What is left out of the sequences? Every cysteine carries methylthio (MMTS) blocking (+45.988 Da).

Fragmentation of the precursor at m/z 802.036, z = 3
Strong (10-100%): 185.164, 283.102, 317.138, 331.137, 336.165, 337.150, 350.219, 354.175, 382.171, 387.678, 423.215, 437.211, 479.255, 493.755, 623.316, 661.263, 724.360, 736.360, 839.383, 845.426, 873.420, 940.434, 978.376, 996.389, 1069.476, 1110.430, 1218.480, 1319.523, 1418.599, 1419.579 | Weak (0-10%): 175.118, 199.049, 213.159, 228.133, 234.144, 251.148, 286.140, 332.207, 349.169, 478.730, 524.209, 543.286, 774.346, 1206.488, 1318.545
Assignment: VLHEAEGHIVTCETN[+0.9840]TGEVYR
Confidence in the match: firm
Not ruled out: none
Modified residues: deamidation on N15
Elemental formula: C101H158N28O36S2
Calculated mass: 2403.0835 Da
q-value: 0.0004
Observed mass: 2403.086 Da
Peak annotations:
437.211	b8²⁺
724.360	y6
1319.523	y11
354.175	y6-NH3²⁺
839.383	y7
873.420	b8
493.755	b9²⁺
940.434	y8
1418.599	y12
1218.480	y10
736.360	b7
350.219	b3
185.164	a2
1069.476	y9
623.316	y5
845.426	a8
479.255	b4
774.346	b14-H2O²⁺
543.286	b10²⁺
332.207	b3-H2O
286.140	GEV internal
251.148	LH internal
213.159	b2
175.118	y1

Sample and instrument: Sample source (organism): Homo sapiens. Experimental condition: strain: HEK293T; material: cells (anti-FLAG immunoprecipitate); time: 48 h after transfection; extract: glycine eluate, trypsin digest. The enzyme used for digestion was trypsin. MS instrument: Q Exactive | fragmentation: HCD.